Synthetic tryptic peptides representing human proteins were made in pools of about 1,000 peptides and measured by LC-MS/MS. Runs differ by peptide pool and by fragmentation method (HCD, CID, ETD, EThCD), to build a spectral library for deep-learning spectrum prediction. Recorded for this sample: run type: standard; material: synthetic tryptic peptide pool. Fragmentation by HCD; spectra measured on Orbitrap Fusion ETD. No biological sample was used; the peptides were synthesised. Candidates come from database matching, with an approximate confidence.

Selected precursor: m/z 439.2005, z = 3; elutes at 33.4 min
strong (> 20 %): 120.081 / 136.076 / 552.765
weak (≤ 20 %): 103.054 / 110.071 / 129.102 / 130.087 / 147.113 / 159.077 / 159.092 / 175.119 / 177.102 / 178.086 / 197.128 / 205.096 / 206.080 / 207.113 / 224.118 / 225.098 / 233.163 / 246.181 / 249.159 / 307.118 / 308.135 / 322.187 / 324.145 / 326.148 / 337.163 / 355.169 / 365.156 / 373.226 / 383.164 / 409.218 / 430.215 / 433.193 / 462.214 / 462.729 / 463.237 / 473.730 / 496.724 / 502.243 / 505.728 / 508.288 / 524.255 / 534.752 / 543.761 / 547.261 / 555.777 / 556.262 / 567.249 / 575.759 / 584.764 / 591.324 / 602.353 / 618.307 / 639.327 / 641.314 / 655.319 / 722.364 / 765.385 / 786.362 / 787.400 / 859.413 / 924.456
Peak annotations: 120.081 = imm F; 552.765 = y10-64^2; 584.764 = y10^2; 722.364 = y6-64; 462.214 = y7^2; 110.071 = imm H; 430.215 = y7-64^2; 409.218 = y3; 575.759 = y10-18^2; 786.362 = y6; 508.288 = y4; 639.327 = y5; 505.728 = y8^2; 175.119 = y1; 205.096 = b2; 177.102 = a2; 473.730 = y8-64^2; 225.098 = internal SH; 383.164 = internal GTSH; 322.187 = y2; 859.413 = y7-64; 433.193 = p-18^3; 326.148 = internal TSH; 496.724 = y8-18^2; 308.135 = internal TSH-18; 159.077 = internal GT
Sequence: FGTSHM[Oxidation]MVSFR 65%; FGTSHMM[Oxidation]VSFR 30%
Observed mass: 1314.580 Da